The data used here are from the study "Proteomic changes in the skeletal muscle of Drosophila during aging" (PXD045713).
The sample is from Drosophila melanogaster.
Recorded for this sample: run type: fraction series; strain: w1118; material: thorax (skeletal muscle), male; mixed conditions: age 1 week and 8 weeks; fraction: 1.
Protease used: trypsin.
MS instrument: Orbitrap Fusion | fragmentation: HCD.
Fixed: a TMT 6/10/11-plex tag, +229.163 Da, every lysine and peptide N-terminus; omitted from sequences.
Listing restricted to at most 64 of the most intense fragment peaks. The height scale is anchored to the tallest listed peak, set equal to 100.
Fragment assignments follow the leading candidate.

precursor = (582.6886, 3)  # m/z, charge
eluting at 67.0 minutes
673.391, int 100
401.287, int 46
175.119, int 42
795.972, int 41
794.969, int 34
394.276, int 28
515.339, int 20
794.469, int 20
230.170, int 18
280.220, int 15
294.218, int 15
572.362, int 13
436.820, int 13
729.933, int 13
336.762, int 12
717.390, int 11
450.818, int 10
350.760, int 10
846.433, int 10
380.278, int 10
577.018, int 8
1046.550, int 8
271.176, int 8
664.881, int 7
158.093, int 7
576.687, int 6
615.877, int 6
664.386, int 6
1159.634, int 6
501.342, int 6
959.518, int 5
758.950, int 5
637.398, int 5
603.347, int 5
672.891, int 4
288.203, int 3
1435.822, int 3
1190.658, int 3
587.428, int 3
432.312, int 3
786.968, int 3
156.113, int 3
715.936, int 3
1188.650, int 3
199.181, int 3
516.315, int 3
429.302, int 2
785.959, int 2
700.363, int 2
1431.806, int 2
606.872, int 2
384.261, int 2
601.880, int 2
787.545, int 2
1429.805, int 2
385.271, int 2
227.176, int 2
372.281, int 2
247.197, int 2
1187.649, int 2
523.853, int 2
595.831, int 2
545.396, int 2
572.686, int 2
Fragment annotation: 175.119 (y1 +R), 288.203 (y2 +L), 401.287 (y3 +L), 516.315 (y4 +D), 603.347 (y5 +S), 717.390 (y6 +N), 846.433 (y7 +E), 959.518 (y8 +I), 1046.550 (y9 +S), 1159.634 (y10 +L), 587.428 (b1 +K), 294.218 (b1^2), 350.760 (b2^2 +L), 787.545 (b3 +S), 394.276 (b3^2), 450.818 (b4^2 +I), 515.339 (b5^2 +E), 572.362 (b6^2 +N), 615.877 (b7^2 +S), 673.391 (b8^2 +D), 729.933 (b9^2 +L), 158.093 (y1-17), 271.176 (y2-17), 384.261 (y3-17), 700.363 (y6-17), 385.271 (b3-18^2), 606.872 (b7-18^2), 664.386 (b8-18^2), 664.881 (b8-17^2), 576.687 (precursor-18^3), 577.018 (precursor-17^3), 199.181 (int. LL-28), 227.176 (int. LL), 230.170 (whole tag)
Top candidate: KLSIENSDLLR [very high, 99%]
Mods: only the fixed ones | Molecular formula: C71[13C]8H138N18[15N]2O23 | Calculated monoisotopic mass: 1745.0453 Da | Precursor error: -0.7 ppm | Share of listed intensity explained: 67% | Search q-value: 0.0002 | Order not fixed by the main ion series: none